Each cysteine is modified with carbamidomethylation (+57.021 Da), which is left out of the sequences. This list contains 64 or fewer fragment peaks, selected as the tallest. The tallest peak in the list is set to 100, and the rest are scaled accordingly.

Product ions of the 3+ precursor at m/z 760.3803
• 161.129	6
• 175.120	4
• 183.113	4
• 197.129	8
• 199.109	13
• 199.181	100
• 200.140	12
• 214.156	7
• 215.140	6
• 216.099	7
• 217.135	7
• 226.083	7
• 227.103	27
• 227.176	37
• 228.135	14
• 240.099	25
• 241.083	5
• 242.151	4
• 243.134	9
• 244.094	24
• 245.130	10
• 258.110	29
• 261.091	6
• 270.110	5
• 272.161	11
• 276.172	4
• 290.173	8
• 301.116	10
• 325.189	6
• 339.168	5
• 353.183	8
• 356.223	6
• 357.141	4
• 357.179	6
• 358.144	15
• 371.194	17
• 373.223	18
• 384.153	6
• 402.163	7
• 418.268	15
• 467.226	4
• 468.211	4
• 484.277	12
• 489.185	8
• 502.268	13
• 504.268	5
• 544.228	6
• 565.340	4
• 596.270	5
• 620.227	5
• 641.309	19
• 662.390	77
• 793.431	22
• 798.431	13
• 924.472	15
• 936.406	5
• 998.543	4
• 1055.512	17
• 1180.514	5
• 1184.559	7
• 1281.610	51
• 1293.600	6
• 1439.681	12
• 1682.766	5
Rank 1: IIEQINEGTPEMMMPFKE(+14.02)K
Assignment confidence: 0.60
Runners-up: IIEQINEGTPEMMMPFKEK(+14.02), 0.30
Annotation for the first candidate:
• 161.129	6 = unknown
• 175.120	4 = unknown
• 183.113	4 = unknown
• 197.129	8 = unknown
• 199.109	13 = int TP
• 199.181	100 = a(2)
• 200.140	12 = int IN-CO
• 214.156	7 = int QI-CO
• 215.140	6 = int IE-CO
• 216.099	7 = int NE-CO
• 217.135	7 = int PF-CO
• 226.083	7 = int NE-H2O
• 227.103	27 = int PE
• 227.176	37 = b(2)
• 228.135	14 = int IN
• 240.099	25 = int EQ-H2O
• 241.083	5 = unknown
• 242.151	4 = int QI
• 243.134	9 = int IE
• 244.094	24 = int NE
• 245.130	10 = int PF
• 258.110	29 = int EQ
• 261.091	6 = int EM
• 270.110	5 = unknown
• 272.161	11 = y(2)-H2O
• 276.172	4 = int FK
• 290.173	8 = y(2)
• 301.116	10 = int NEG
• 325.189	6 = unknown
• 339.168	5 = int INE-H2O
• 353.183	8 = int IEQ-H2O
• 356.223	6 = b(3)
• 357.141	4 = unknown
• 357.179	6 = int INE
• 358.144	15 = int PEM
• 371.194	17 = int IEQ
• 373.223	18 = int PFK
• 384.153	6 = unknown
• 402.163	7 = int NEGT
• 418.268	15 = y(3)
• 467.226	4 = unknown
• 468.211	4 = unknown
• 484.277	12 = b(4)
• 489.185	8 = int PEMM
• 502.268	13 = unknown
• 504.268	5 = int MPFK
• 544.228	6 = unknown
• 565.340	4 = y(4)
• 596.270	5 = unknown
• 620.227	5 = int PEMMM
• 641.309	19 = y(10)++
• 662.390	77 = y(5)
• 793.431	22 = y(6)
• 798.431	13 = unknown
• 924.472	15 = y(7)
• 936.406	5 = unknown
• 998.543	4 = unknown
• 1055.512	17 = y(8)
• 1180.514	5 = unknown
• 1184.559	7 = y(9)
• 1281.610	51 = y(10)
• 1293.600	6 = unknown
• 1439.681	12 = y(12)
• 1682.766	5 = y(14)

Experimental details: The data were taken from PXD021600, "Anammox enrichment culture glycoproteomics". The study's record names Candidatus Kuenenia stuttgartensis and Candidatus Brocadia sapporoensis. Recorded for this sample: material: enrichment culture biomass. Enzymatic digestion was performed using trypsin. Acquisition details: instrument Q Exactive, fragmentation HCD.